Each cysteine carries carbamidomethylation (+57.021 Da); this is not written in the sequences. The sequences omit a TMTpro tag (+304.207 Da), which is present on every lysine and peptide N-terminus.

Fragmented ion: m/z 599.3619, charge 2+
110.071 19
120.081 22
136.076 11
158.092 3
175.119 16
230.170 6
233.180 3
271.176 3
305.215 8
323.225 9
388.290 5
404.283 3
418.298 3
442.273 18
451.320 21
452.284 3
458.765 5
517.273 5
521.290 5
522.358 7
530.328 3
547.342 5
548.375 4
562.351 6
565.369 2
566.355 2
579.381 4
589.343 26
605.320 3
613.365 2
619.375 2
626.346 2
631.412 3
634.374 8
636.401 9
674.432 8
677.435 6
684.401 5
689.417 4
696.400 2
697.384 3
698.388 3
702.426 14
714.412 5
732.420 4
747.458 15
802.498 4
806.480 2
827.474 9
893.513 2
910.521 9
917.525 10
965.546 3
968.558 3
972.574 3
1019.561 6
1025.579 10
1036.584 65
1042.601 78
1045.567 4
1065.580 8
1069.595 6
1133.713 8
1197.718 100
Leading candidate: SEILYIR
Estimated confidence: 0.90
PTMs: only the fixed ones | Chemical formula: C49[13C]7H93N11[15N]2O15 | Theoretical neutral mass: 1196.7090 Da | Explained intensity: 28% | Backbone bonds with an ion: 6 of 6 | From protein: Insulin-like growth factor 1 receptor (Igf1r, P24062) | Species: Rattus norvegicus | Observed mass: 1196.709 Da | Order taken from the database: none
Fragment matches:
imm Y	136.076
y1-NH3	158.092
y1	175.119
y2-NH3	271.176
whole tag	305.215
b2	521.290
b3	634.374
y5	677.435
b4	747.458
y6	806.480
b5	910.521
p	1197.718

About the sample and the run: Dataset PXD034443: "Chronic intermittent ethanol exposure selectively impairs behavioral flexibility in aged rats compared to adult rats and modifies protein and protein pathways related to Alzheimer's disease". This one is from Rattus norvegicus. Digest: trypsin. Spectra were acquired on Q Exactive HF.